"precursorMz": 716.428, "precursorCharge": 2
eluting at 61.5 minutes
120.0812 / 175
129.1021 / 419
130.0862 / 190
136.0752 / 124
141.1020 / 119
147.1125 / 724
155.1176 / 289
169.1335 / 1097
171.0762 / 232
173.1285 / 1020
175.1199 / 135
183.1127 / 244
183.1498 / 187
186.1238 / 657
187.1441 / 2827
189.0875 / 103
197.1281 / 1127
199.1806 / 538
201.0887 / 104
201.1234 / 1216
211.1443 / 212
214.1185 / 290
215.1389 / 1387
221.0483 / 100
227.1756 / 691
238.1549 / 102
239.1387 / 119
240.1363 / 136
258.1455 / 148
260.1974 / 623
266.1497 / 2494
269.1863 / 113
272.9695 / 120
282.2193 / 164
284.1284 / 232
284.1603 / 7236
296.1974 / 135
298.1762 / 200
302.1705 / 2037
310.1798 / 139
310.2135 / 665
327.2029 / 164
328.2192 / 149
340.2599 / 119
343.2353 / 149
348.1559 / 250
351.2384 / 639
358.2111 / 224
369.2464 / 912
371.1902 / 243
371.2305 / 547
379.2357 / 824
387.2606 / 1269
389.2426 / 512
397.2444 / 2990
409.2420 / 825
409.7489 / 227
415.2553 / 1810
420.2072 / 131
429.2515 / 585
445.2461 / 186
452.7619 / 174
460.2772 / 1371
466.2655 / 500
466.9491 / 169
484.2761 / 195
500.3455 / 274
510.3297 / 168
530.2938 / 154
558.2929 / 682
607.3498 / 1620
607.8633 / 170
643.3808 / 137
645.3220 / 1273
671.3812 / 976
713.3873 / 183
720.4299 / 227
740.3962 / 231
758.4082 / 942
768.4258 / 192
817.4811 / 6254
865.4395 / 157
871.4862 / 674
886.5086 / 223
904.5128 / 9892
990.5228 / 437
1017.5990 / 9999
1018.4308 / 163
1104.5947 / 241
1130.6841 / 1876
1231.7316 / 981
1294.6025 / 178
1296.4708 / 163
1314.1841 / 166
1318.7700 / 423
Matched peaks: {"y1": 147.1125, "y2": 260.1974, "y3": 389.2426, "y4": 460.2772, "y5": 607.3498, "y6": 720.4299, "y7": 817.4811, "y7++": 409.2420, "y8": 904.5128, "y8++": 452.7619, "y9": 1017.5990, "y10": 1130.6841, "y11": 1231.7316, "y12": 1318.7700, "b2": 201.1234, "b3": 302.1705, "b4": 415.2553, "y1-H2O": 129.1021, "y1-NH3": 130.0862, "y3-H2O": 371.2305, "y8-H2O": 886.5086, "y11-NH3++": 607.8633, "b2-H2O": 183.1127, "b3-H2O": 284.1603, "b4-H2O": 397.2444, "b5-H2O": 510.3297, "a2": 173.1285, "a4": 387.2606, "int ST-H2O": 171.0762, "int PL-CO": 183.1498, "int TI-CO": 187.1441, "int ST": 189.0875, "int TI-H2O": 197.1281, "int II-CO": 199.1806, "int AE": 201.0887, "int PL": 211.1443, "int TI": 215.1389, "int II": 227.1756, "int ISP": 298.1762, "int FAE": 348.1559, "int PLF": 358.2111, "int PLFA": 429.2515, "int SPLF": 445.2461, "int PLFAE": 558.2929, "int PLFAEL": 671.3812, "imm(F)": 120.0812}
Peptide candidates:
1) LSTIISPLFAELK	0.99
PTMs: none
Chemical formula: C68H114N14O19
Monoisotopic mass: 1430.8385 Da
Intensity explained: 79%
Bond coverage: 12 of 12
Taxon: Homo sapiens
Order taken from the database: none

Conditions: The sample derives from Homo sapiens. Ions fragmented via HCD.